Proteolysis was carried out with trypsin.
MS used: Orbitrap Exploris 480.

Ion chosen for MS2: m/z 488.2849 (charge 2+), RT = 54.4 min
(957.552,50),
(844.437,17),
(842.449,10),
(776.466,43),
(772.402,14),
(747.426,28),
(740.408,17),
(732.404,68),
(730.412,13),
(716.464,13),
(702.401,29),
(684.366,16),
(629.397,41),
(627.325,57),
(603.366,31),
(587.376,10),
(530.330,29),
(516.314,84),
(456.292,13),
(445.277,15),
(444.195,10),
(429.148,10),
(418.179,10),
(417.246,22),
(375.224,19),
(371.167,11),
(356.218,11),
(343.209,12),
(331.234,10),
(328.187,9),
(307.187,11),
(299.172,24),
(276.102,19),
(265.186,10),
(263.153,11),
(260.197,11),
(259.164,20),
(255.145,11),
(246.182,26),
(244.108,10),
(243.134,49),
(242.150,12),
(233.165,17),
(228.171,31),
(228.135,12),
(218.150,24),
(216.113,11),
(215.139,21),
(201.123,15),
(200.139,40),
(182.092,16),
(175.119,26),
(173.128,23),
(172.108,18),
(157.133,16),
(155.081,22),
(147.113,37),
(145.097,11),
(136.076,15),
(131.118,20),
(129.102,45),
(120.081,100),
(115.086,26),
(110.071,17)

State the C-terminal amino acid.
Lysine, symbol K.

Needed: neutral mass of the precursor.
974.555 Da, where the mass equals 2 times (m/z − 1.00728).

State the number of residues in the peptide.
9 residues in total.

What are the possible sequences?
{"QAFIANIAK": "99%"}

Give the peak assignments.
147.11 -> y1; 218.15 -> y2; 331.23 -> y3; 445.28 -> y4; 516.31 -> y5; 629.40 -> y6; 776.47 -> y7; 129.10 -> y1-18; 200.14 -> y2-18; 201.12 -> y2-17; 182.09 -> b2-18; 627.33 -> b6-18; 740.41 -> b7-18; 172.11 -> a2; 299.17 -> int IAN; 120.08 -> F immonium

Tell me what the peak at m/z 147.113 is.
What appears at m/z 147.113 is y1, namely the last residue (K), charge 1+.

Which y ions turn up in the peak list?
y1, y2, y3, y4, y5, y6 and y7.

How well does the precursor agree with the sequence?
Calculation gives m/z 488.2847, hence an error of +0.3 ppm.